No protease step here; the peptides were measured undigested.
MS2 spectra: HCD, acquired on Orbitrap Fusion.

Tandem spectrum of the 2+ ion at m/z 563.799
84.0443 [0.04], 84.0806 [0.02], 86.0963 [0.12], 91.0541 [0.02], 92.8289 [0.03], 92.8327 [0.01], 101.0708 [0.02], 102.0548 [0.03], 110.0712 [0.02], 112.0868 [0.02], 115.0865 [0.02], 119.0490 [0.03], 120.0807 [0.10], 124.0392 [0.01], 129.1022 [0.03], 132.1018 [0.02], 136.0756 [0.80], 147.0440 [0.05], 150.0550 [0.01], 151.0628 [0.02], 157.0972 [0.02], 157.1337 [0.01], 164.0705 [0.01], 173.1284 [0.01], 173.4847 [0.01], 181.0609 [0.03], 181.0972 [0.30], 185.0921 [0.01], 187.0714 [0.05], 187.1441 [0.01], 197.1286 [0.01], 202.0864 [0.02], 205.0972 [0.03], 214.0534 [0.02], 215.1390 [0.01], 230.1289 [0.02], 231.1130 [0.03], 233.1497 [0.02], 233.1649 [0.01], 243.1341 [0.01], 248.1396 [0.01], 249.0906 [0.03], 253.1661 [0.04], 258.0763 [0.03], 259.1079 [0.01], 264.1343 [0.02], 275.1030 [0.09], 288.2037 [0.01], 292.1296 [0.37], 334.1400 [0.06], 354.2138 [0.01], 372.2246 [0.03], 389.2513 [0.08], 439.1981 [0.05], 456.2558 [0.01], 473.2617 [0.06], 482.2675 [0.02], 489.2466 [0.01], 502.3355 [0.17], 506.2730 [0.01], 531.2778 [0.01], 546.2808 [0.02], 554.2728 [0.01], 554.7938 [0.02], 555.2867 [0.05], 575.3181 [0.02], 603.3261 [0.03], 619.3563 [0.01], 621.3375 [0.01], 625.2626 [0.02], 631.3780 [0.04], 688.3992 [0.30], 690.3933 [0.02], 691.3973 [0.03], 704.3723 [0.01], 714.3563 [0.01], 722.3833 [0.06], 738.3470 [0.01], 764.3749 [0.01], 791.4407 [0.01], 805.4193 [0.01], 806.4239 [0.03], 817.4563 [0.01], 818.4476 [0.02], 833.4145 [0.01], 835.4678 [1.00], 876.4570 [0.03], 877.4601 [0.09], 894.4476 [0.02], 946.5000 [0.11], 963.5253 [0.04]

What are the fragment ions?
132.1018 is y1 | 233.1497 is y2 | 389.2513 is y3 | 502.3355 is y4 | 631.3780 is y5 | 688.3992 is y6 | 835.4678 is y7 | 963.5253 is y8 | 482.2675 is y8^2 | 292.1296 is b2 | 439.1981 is b3 | 625.2626 is b5 | 738.3470 is b6 | 894.4476 is b7 | 215.1390 is y2-18 | 372.2246 is y3-17 | 817.4563 is y7-18 | 818.4476 is y7-17 | 946.5000 is y8-17 | 473.2617 is y8-18^2 | 275.1030 is b2-17 | 489.2466 is b8-18^2 | 264.1343 is a2 | 554.7938 is prec-18^2 | 555.2867 is prec-17^2 | 187.0714 is int. GE | 205.0972 is int. FG | 243.1341 is int. EI | 334.1400 is int. FGE | 456.2558 is int. GEIR | 84.0443 is immonium E-18 | 86.0963 is immonium L/I | 101.0708 is immonium Q | 102.0548 is immonium E | 112.0868 is immonium R-17 | 120.0807 is immonium F | 136.0756 is immonium Y

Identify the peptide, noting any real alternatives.
YQFGEIRTI (99%)

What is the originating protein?
Pre-mRNA-splicing factor RBM22 (RBM22, Q9NW64), residues 253 to 261.

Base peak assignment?
Ion y7 is the peak at m/z 835.4678: the last 7 residues (FGEIRTI), charge 1+.

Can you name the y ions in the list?
y1, y2, y3, y4, y5, y6, y7 and y8.